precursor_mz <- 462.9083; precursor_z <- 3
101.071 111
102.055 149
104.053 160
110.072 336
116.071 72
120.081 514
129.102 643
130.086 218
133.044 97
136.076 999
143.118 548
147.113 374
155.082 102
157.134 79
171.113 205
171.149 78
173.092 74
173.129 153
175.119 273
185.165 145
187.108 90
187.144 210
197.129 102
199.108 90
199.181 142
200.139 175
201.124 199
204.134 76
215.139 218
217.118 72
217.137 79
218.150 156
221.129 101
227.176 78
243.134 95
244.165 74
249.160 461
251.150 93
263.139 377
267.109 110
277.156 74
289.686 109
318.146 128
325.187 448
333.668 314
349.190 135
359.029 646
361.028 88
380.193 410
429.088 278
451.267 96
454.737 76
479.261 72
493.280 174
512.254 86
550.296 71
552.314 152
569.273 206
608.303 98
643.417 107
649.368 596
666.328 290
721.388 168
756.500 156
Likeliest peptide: IEHILDPGYMAK (confidence 99%)
Modifications: none
Molecular formula: C63H99N15O18S
Calculated mass: 1385.7013 Da
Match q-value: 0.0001
Protein match: Kinase, NEK (GL50803_0017231, A8BLD9)
Residues: 168-179
Fragment ions: 147.113 [y1], 218.150 [y2], 349.190 [y3], 512.254 [y4], 569.273 [y5], 666.328 [y6], 333.668 [y6²⁺], 243.134 [b2], 380.193 [b3], 493.280 [b4], 721.388 [b6], 129.102 [y1-H2O], 130.086 [y1-NH3], 200.139 [y2-H2O], 201.124 [y2-NH3], 215.139 [a2], 318.146 [int PGY], 479.261 [int HILD], 102.055 [immonium E], 104.053 [immonium M], 110.072 [immonium H], 136.076 [immonium Y]

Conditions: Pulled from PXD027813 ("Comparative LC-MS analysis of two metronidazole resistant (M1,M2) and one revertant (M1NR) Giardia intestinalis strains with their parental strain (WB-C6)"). The sample was taken from Giardia lamblia ATCC 50803. Recorded for this sample: material: trophozoite cells; medium: TYI-S-33; strain: WB-C6; genotype: parental, metronidazole sensitive. The proteins were cleaved with trypsin. Acquired on Q Exactive Plus with HCD.